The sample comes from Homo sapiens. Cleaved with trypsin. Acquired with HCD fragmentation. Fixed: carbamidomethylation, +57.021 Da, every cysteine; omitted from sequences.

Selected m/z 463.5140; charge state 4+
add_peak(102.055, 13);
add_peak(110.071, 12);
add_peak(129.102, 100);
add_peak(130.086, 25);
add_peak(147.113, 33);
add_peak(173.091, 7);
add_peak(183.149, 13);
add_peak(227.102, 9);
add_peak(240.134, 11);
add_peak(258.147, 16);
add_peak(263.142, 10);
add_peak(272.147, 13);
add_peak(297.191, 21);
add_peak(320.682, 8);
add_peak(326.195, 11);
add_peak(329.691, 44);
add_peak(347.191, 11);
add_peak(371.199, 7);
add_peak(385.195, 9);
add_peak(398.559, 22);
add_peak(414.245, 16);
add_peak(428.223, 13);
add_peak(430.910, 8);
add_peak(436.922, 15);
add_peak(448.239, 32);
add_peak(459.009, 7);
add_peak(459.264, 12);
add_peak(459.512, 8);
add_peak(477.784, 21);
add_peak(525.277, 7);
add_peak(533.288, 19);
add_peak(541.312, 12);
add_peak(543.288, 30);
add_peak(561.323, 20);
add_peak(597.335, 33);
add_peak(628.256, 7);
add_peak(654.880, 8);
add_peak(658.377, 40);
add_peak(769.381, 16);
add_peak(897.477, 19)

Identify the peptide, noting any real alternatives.
REKEPEKPAKPLTAEK (confidence 99%)

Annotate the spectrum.
147.113 y1, 347.191 y3, 448.239 y4, 561.323 y5, 658.377 y6, 329.691 y6^2, 477.784 y9^2, 654.880 y12^2, 436.922 y12^3, 414.245 b3, 543.288 b4, 272.147 b4^2, 769.381 b6, 385.195 b6^2, 897.477 b7, 533.288 b9^2, 597.335 b10^2, 398.559 b10^3, 430.910 b11^3, 129.102 y1-H2O, 130.086 y1-NH3, 258.147 y2-H2O, 320.682 y6-H2O^2, 525.277 b4-H2O, 263.142 b4-H2O^2, 459.009 p-H2O^4, 173.091 internal TA, 227.102 internal EP, 297.191 internal KPA, 102.055 Imm-E, 459.264 p-H2O^4 M+1, 459.512 p-H2O^4 M+2

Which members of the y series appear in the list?
y1, y3, y4, y5, y6, y9 and y12.

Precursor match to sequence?
Against the calculated m/z of 463.5138, the error is +0.4 ppm.

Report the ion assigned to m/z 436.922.
The peak at m/z 436.922 belongs to y12^3, i.e. the last 12 residues (PEKPAKPLTAEK), charge 3+.

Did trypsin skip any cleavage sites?
2 found, after R1 and K3.